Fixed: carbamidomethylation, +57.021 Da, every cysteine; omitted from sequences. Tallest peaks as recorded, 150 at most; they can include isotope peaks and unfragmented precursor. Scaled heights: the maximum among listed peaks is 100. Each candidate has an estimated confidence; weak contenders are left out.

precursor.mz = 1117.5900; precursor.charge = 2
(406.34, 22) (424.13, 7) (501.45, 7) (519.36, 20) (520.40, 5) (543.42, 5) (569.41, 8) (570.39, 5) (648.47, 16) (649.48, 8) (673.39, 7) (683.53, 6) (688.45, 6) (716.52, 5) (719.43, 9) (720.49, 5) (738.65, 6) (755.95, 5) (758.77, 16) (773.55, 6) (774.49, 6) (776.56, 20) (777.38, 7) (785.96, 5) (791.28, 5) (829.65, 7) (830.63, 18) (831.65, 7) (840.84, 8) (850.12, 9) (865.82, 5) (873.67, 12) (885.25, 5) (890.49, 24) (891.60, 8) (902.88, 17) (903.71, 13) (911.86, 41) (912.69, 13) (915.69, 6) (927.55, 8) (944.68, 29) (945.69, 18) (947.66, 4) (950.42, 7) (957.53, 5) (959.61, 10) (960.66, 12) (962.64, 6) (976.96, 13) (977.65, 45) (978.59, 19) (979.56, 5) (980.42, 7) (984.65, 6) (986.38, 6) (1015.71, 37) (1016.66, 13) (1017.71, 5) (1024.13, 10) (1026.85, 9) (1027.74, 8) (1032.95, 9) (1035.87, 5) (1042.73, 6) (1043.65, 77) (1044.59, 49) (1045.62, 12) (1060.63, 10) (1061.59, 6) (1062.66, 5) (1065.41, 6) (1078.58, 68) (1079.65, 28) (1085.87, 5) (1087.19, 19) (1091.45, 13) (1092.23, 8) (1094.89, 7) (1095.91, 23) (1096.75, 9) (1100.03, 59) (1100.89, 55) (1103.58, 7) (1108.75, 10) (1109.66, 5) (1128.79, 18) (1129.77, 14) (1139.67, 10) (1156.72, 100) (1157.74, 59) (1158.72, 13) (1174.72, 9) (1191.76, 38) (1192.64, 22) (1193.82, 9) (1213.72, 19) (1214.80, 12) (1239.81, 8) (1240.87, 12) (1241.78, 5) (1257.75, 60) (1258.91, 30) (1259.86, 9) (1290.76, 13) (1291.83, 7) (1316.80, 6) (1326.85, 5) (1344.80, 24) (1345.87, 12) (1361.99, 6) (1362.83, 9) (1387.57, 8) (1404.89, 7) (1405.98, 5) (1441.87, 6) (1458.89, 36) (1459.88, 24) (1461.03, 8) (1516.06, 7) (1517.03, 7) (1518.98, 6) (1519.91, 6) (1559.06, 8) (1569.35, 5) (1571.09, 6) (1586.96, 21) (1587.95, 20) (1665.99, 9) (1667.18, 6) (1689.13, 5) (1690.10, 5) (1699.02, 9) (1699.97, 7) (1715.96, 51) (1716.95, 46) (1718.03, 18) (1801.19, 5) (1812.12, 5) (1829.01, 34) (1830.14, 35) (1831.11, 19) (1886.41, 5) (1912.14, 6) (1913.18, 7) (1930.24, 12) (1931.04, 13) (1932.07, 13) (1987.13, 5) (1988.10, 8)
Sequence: AVIERFNNVLTSNGAEITGTK (very high)
Modifications: none; Theoretical neutral mass: 2233.1703 Da; Mass error: -2.2 ppm; Matched intensity: 62%; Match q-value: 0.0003; Species: Bacillus subtilis; Neutral mass: 2233.165 Da
Marked peaks: {"406.34": "y_4", "501.45": "y_5-H2O", "519.36": "y_5", "520.40": "y_5 M+1", "569.41": "b_5", "648.47": "y_6", "649.48": "y_6 M+1", "688.45": "a_6", "716.52": "b_6", "719.43": "y_7", "720.49": "y_7 M+1", "776.56": "y_8", "777.38": "y_8 M+1", "830.63": "b_7", "831.65": "b_7 M+1", "890.49": "y_9", "891.60": "y_9 M+1", "911.86": "y_17^2+", "927.55": "b_8-NH3", "944.68": "b_8", "945.69": "b_8 M+1", "977.65": "y_10", "978.59": "y_10 M+1", "1015.71": "a_9", "1043.65": "b_9", "1044.59": "b_9 M+1", "1060.63": "y_11-H2O", "1078.58": "y_11", "1079.65": "y_11 M+1", "1108.75": "p-H2O^2+", "1139.67": "b_10-NH3", "1156.72": "b_10", "1157.74": "b_10 M+1", "1174.72": "y_12-NH3", "1191.76": "y_12", "1192.64": "y_12 M+1", "1239.81": "b_11-H2O", "1257.75": "b_11", "1258.91": "b_11 M+1", "1290.76": "y_13", "1291.83": "y_13 M+1", "1316.80": "a_12", "1326.85": "b_12-H2O", "1344.80": "b_12", "1345.87": "b_12 M+1", "1404.89": "y_14", "1405.98": "y_14 M+1", "1441.87": "b_13-NH3", "1458.89": "b_13", "1459.88": "b_13 M+1", "1518.98": "y_15", "1519.91": "y_15 M+1", "1586.96": "b_15", "1587.95": "b_15 M+1", "1665.99": "y_16", "1667.18": "y_16 M+1", "1699.02": "b_16-NH3", "1699.97": "b_16-NH3 M+1", "1715.96": "b_16", "1716.95": "b_16 M+1", "1829.01": "b_17", "1830.14": "b_17 M+1", "1912.14": "b_18-H2O", "1987.13": "b_19"}

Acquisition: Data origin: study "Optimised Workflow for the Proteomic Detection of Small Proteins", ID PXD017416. The sample is from Bacillus subtilis subsp. subtilis str. 168. Experimental condition: strain: 168 trp+; material: cells (intracellular proteins); extract: Lys-C digest; method: LTQ Orbitrap Elite, CID. The peptide ions were fragmented by CID. MS2 resolution: low (0.5 m/z tolerance).